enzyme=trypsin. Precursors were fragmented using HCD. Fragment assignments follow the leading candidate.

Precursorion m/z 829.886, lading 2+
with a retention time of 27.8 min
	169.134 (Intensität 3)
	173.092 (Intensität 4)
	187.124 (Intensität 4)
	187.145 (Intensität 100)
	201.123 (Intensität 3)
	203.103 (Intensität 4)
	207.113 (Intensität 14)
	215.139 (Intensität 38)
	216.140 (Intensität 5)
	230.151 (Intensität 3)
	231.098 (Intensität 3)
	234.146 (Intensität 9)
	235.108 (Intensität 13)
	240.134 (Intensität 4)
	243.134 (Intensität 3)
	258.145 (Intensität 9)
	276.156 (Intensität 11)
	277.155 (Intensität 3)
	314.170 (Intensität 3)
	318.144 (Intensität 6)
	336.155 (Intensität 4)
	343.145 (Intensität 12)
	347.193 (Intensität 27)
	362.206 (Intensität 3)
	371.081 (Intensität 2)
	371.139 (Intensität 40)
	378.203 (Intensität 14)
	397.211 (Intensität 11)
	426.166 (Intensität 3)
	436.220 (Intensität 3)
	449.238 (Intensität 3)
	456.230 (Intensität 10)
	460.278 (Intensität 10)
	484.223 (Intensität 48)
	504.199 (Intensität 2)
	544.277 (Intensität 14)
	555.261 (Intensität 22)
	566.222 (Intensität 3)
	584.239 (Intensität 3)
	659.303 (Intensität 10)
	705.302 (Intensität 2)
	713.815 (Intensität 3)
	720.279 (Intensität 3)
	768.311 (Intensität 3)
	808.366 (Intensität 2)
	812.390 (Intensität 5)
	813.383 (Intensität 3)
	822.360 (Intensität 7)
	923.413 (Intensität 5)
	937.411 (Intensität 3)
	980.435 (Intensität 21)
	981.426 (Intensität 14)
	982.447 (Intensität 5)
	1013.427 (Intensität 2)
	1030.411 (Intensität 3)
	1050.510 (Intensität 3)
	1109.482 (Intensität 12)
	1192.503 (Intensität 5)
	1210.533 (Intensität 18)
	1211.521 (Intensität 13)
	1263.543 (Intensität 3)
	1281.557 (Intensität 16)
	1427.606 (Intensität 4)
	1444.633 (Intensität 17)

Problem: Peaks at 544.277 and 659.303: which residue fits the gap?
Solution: A gap of 115.026 fits aspartate (D), residue mass 115.027.

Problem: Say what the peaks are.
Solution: 173.092 -> AT internal, 187.145 -> a2, 203.103 -> TE-CO internal, 207.113 -> YA-CO internal, 215.139 -> b2, 231.098 -> TE internal, 234.146 -> y2, 235.108 -> YA internal, 277.155 -> IY internal, 318.144 -> YAT-H2O internal, 336.155 -> YAT internal, 378.203 -> b3, 397.211 -> y3, 426.166 -> YDF internal, 449.238 -> b4, 544.277 -> y4, 659.303 -> y5, 713.815 -> y12-H2O++, 822.360 -> y6, 923.413 -> y7, 980.435 -> y8, 982.447 -> b9-H2O, 1109.482 -> y9, 1192.503 -> y10-H2O, 1210.533 -> y10, 1263.543 -> y11-H2O, 1281.557 -> y11, 1427.606 -> y12-NH3, 1444.633 -> y12

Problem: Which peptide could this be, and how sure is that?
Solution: TIYATEGTYDFYSK
Certainty: 0.99